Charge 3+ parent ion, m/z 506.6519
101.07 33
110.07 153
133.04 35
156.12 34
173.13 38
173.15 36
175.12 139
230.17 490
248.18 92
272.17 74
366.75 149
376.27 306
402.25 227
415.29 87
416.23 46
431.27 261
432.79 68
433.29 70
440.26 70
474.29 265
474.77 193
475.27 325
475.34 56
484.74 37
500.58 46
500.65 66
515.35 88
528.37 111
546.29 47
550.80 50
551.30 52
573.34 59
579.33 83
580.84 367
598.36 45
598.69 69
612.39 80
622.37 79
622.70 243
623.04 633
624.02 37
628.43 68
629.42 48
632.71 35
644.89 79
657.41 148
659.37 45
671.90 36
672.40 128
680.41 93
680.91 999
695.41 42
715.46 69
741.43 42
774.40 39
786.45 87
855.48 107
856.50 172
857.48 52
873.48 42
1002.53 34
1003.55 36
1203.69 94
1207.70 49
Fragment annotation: 376.27 y1+; 366.75 y4++; 431.27 y5++; 580.84 y8++; 415.29 b2+; 528.37 b3+; 657.41 b4+; 786.45 b5+; 873.48 b6+; 515.35 y2-NH3+; 628.43 y3-NH3+; 715.46 y4-NH3+; 629.42 a4+; 500.65 precursor-H2O+++; 230.17 intact tag
Peptide call: [+229.1629]-KGIEESLRK[+229.1629] - 65%; K[+229.1629]GIEESLRK[+229.1629] - 25%
Protein: 3-hydroxyacyl-CoA dehydrogenase (HADH, A0ABI7YAW0)
Organism: Felis catus
Measured neutral mass: 1516.934 Da

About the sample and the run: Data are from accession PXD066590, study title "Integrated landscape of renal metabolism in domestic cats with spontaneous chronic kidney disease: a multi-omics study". The biological source of the sample is Felis catus. Conditions of this sample: material: kidney cortex. Proteins were subjected to digestion with trypsin. Spectrometer: Orbitrap Fusion Lumos.